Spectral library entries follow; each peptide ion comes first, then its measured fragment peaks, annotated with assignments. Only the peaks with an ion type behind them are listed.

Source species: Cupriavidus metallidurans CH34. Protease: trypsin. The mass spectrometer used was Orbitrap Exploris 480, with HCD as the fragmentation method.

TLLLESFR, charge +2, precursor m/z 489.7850
120.081 17 immonium F
158.093 4 y(1)-NH3
175.119 14 y(1)
187.144 100 a(2)
197.128 3 b(2)-H2O
199.180 11 LL-CO internal
215.139 36 b(2)
227.174 6 LL internal
305.160 5 y(2)-NH3
322.188 4 y(2)
328.223 4 b(3)
330.165 2 LES internal
392.194 4 y(3)-NH3
409.220 11 y(3)
520.250 3 y(4)-H2O
538.263 21 y(4)
634.317 2 y(5)-NH3
651.345 42 y(5)
764.429 61 y(6)
Confidence: 99%

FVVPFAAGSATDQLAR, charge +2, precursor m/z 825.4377
175.120 56 y(1)
219.150 89 a(2)
247.144 72 b(2)
316.167 69 PFA internal
487.300 23 y(4)
861.448 24 y(8)
918.458 58 y(9)
989.503 67 y(10)
1060.537 57 y(11)
1207.610 26 y(12)
1291.653 34 b(13)
1304.647 100 y(13)
Confidence: 99%

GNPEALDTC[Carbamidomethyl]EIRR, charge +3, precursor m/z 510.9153
155.045 31 b(2)-NH3
157.133 10 AL-CO internal
158.093 4 y(1)-NH3
172.071 31 b(2)
173.092 4 EA-CO internal
175.119 36 y(1)
185.129 4 AL internal
199.107 45 PE-CO internal
201.086 8 EA internal
222.655 4 y(3)^2
227.102 31 PE internal
252.098 7 b(3)-NH3
298.139 18 PEA internal
300.157 3 ALD internal
381.138 8 b(4)-NH3
417.716 86 y(6)^2
427.279 5 y(3)-NH3
444.302 5 y(3)
453.894 16 y(11)^3
466.720 3 y(7)-NH3^2
475.229 24 y(7)^2
526.250 5 PEALD internal
531.770 27 y(8)^2
556.320 6 y(4)-NH3
558.285 3 y(9)-H2O^2
567.290 100 y(9)^2
622.805 29 y(10)-H2O^2
631.811 81 y(10)^2
671.828 6 y(11)-NH3^2
680.338 54 y(11)^2
716.351 6 y(5)-NH3
817.396 8 y(6)-NH3
834.425 6 y(6)
932.425 15 y(7)-NH3
949.451 4 y(7)
1045.506 4 y(8)-NH3
1116.548 4 y(9)-NH3
Confidence: 99%

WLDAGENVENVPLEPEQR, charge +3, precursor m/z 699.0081
159.092 10 immonium W
175.119 8 y(1)
244.093 7 DAG internal
272.177 12 a(2)
303.177 12 y(2)
340.188 6 PLE internal
343.161 5 ENV internal
415.196 5 b(3)
434.731 13 y(7)^2
512.244 7 y(4)-NH3
529.273 42 y(4)
658.318 17 y(5)
672.303 6 b(6)
769.321 5 b(7)-NH3
771.401 16 y(6)
786.337 8 b(7)
868.452 100 y(7)
885.419 8 b(8)
1081.560 7 y(9)
Confidence: 99%

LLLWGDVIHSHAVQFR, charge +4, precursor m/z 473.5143
158.094 7 y(1)-NH3
159.091 54 immonium W
173.056 7 GD internal
175.119 32 y(1)
185.164 15 VI-CO internal
199.180 100 a(2)
213.160 9 VI internal
225.099 9 HS internal
227.175 31 b(2)
251.151 7 IH internal
272.124 19 GDV internal
272.175 23 LW-CO internal
300.171 5 LW internal
322.186 6 y(2)
328.188 5 DVI internal
359.137 10 WGD internal
385.208 5 GDVI internal
422.731 5 y(7)^2
450.247 16 y(3)
482.251 15 y(8)-H2O^2
491.254 26 y(8)^2
547.799 7 y(9)^2
549.315 14 y(4)
597.333 13 y(10)^2
620.350 24 y(5)
683.353 33 y(12)^2
757.413 29 y(6)
767.873 8 y(13)-NH3^2
776.395 15 y(13)^2
776.896 16 y(13)^2 iso1
844.440 54 y(7)
981.501 38 y(8)
1094.598 9 y(9)
Confidence: 99%